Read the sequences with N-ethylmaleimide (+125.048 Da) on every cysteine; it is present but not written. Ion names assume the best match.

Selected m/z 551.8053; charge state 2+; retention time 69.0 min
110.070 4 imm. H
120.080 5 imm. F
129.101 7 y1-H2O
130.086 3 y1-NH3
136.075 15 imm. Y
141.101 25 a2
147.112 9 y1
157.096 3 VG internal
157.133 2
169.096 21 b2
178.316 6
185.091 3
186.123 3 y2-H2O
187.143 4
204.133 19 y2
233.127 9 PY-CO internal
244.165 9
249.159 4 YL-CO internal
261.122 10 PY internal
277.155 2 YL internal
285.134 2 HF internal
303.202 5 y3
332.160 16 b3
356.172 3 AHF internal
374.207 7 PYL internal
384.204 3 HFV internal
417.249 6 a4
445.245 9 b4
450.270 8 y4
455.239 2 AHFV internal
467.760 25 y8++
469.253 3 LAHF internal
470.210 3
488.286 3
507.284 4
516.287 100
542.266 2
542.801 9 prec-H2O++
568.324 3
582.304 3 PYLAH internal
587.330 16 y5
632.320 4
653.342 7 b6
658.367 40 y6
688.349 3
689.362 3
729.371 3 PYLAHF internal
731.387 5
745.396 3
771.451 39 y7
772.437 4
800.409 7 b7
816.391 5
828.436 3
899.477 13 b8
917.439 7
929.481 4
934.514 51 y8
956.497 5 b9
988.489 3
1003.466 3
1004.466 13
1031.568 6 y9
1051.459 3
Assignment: APYLAHFVGK
Confidence: very strong
Modified residues: none; Formula: C54H79N13O12; Monoisotopic mass: 1101.5971 Da; Mass error: -1.0 ppm; Precursor neutral mass: 1101.596 Da; Stretches of unproven order: none

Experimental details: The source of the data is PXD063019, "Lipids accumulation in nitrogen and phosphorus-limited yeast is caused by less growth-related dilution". The study covers Yarrowia lipolytica and Rhodotorula toruloides. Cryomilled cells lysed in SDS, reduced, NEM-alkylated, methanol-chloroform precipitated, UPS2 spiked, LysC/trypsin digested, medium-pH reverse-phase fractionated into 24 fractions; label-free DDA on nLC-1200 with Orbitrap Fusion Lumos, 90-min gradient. The digestion used trypsin. The technique used to fragment the peptides was HCD.